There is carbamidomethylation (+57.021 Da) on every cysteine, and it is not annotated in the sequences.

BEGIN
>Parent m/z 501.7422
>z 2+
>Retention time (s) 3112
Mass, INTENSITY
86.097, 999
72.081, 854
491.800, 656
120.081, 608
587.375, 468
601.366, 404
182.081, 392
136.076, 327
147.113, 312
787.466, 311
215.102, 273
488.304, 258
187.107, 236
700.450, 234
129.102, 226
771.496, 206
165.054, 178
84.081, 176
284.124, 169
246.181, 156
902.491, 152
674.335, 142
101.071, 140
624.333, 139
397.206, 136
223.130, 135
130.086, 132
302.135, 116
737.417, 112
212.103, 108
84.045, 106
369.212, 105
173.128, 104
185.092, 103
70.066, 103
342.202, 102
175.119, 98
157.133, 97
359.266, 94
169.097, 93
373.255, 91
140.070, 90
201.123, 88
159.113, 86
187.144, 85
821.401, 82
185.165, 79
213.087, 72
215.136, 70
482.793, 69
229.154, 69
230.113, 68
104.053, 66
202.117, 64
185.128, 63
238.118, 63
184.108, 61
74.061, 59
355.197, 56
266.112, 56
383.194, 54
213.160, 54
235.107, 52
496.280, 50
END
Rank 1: KTSLEDFY
Certainty: less likely, 35%
Alternatives: nothing close
Assignments: 86.097 [imm L/I] | 120.081 [imm F] | 182.081 [y1+] | 136.076 [imm Y] | 84.081 [imm K-NH3] | 674.335 [b6+] | 84.045 [imm E-H2O] | 821.401 [b7+] | 74.061 [imm T]

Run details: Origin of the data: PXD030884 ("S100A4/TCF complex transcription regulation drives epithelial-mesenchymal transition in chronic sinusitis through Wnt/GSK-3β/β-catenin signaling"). The sample comes from Homo sapiens. Sample conditions: material: nasal mucosa tissue; clinical group: chronic rhinosinusitis. Peptides were produced with trypsin as the protease. Peptides were fragmented with HCD and the spectra were recorded on Q Exactive HF.